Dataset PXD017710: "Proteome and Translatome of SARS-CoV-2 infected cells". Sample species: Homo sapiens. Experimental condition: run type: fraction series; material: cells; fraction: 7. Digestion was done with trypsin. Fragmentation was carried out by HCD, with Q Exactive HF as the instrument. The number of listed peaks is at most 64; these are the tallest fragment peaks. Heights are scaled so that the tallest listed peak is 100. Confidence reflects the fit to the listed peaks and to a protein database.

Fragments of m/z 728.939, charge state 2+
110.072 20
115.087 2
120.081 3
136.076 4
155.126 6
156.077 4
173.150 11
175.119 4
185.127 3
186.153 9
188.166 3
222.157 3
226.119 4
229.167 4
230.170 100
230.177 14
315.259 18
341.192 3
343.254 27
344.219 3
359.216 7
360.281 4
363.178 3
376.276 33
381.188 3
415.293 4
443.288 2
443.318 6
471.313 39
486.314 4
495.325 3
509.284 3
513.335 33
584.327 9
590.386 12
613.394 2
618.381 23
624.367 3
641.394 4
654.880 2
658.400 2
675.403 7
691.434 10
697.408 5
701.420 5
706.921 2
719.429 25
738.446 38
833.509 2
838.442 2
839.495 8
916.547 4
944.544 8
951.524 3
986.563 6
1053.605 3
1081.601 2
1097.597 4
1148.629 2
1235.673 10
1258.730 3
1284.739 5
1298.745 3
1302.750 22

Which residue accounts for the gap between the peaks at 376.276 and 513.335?
The gap is 137.059, which matches histidine (H), residue mass 137.059.

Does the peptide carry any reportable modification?
Yes, the peptide bears a TMT 6/10/11-plex tag on the N-terminus and a TMT 6/10/11-plex tag on K8.

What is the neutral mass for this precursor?
The calculation (m/z − 1.00728) × 2 returns 1455.863 Da.

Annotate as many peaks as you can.
376.276 = y1 +K(tmt), 513.335 = y2 +H, 641.394 = y3 +Q, 738.446 = y4 +P, 839.495 = y5 +T, 986.563 = y6 +F, 343.254 = b1 +(tmt)-L, 471.313 = b2 +Q, 618.381 = b3 +F, 719.429 = b4 +T, 944.544 = b6 +PQ, 1081.601 = b7 +H, 495.325 = y2-H2O, 624.367 = y3-NH3, 1097.597 = y7-NH3, 701.420 = b4-H2O, 315.259 = a1, 443.318 = a2, 590.386 = a3, 691.434 = a4, 916.547 = a6, 1053.605 = a7, 226.119 = int. PQ, 363.178 = int. PQH, 110.072 = immonium H, 120.081 = immonium F, 230.170 = whole tag

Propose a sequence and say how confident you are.
(tmt)-LQFTPQHK(tmt) 0.99

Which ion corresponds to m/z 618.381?
Ion: b3. m/z: 618.381. Corresponds to the first 3 residues (LQF), charge 1+.

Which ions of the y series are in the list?
y1, y2, y3, y4, y5 and y6.

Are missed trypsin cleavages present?
There are none.